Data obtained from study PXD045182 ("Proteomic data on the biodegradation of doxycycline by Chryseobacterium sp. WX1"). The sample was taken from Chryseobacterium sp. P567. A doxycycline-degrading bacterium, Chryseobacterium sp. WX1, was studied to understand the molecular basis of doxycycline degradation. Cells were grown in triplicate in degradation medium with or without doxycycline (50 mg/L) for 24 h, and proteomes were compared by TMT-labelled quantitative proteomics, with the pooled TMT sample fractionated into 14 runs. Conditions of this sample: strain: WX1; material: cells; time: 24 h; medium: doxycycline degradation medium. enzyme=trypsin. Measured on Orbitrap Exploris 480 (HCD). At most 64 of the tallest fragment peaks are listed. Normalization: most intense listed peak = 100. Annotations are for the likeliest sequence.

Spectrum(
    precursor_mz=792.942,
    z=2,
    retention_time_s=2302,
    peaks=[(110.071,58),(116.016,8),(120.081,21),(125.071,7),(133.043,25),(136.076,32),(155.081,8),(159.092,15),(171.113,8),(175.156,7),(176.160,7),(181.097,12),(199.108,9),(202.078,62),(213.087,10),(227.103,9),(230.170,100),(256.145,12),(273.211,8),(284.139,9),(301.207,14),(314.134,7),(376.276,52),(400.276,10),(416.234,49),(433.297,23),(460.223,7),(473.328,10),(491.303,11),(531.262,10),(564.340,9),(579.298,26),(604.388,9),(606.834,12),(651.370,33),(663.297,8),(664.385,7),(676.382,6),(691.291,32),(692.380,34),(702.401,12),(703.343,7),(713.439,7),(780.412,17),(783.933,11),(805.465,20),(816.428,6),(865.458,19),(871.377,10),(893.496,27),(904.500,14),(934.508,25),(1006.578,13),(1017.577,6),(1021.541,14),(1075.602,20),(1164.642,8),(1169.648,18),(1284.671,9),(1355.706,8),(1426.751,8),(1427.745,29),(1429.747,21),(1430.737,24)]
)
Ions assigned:
y1 +K(+229.16): 376.276
y2 +G: 433.297
y3 +M: 564.340
y4 +S: 651.370
y5 +E: 780.412
y6 +L: 893.496
y7 +L: 1006.578
y8 +Y: 1169.648
y9 +D: 1284.671
b1 +(+229.16)-A: 301.207
b2 +D: 416.234
b3 +Y: 579.298
b4 +L: 692.380
b5 +L: 805.465
b6 +E: 934.508
b7 +S: 1021.541
a1: 273.211
a4: 664.385
p-H2O^2+: 783.933
imm Y: 136.076
tag ion: 230.170
Candidate: (+229.16)-ADYLLESMGK(+229.16) (very high, 99%)
Mods: a TMT 6/10/11-plex tag on the N-terminus and a TMT 6/10/11-plex tag on K10; Molecular formula: C65[13C]8H119N13[15N]2O21S; Monoisotopic mass: 1583.8635 Da; Intensity explained: 47%; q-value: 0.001; Measured neutral mass: 1583.869 Da